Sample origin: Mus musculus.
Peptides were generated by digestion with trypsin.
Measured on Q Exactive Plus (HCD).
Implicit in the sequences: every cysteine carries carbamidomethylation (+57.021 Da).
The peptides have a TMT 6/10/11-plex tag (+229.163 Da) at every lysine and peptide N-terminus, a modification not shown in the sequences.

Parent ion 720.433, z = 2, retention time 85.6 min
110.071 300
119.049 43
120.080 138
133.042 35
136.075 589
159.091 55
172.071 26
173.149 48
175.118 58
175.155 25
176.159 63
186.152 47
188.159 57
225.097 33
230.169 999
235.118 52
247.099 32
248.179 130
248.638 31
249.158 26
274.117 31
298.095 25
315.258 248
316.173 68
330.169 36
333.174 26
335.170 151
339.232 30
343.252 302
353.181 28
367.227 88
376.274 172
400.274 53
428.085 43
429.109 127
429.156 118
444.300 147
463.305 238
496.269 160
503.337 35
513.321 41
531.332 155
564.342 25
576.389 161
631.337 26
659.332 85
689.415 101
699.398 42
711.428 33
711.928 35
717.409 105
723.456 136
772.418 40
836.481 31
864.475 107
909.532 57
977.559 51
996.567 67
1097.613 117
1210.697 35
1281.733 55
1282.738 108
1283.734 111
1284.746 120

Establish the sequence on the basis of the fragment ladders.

The precursor ion (m/z 720.433, charge 2+) has a neutral mass of 1438.851 Da.

Starting from water plus a proton (19.018), the y series reads from the C-terminus:
y1 376.274: +357.256 = K(+229.16)
y2 463.305: +87.031 = S
y3 576.389: +113.084 = L/I
y4 723.456: +147.067 = F
y5 909.532: +186.076 = W
y6 996.567: +87.035 = S
y7 1097.613: +101.046 = T
Gap between the last y ion and the whole peptide (MH+): 342.25 = L/I with the terminal +229.16

b ladder (N-terminus first), start = proton (1.007):
b1 343.252: +342.245 = L/I with the terminal +229.16
b2 444.300: +101.048 = T
b3 531.332: +87.032 = S
b4 717.409: +186.077 = W
b5 864.475: +147.066 = F
b6 977.559: +113.084 = L/I
Remainder from the last b ion to MH+ minus water: 444.29 = a gap that may be K(+229.16) + S (this step gives no order)

The matched peptide reads ITSWFLSK and has a calculated mass of 1438.859 Da. The masses do not tell L from I, so that choice is not read from the ladders.

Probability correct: 0.99
Peak identities: imm(F) (120.080), imm(W) (159.091), cleaved tag (230.169), a1 (315.258), b1 (343.252), y1 (376.274), b2 (444.300), y2 (463.305), a3 (503.337), b3-18 (513.321), b3 (531.332), y3 (576.389), a4 (689.415), b4-18 (699.398), parent-18^2+ (711.428), parent-18^2+ M+1 (711.928), b4 (717.409), y4 (723.456), a5 (836.481), b5 (864.475), y5 (909.532), b6 (977.559), y6 (996.567), y7 (1097.613)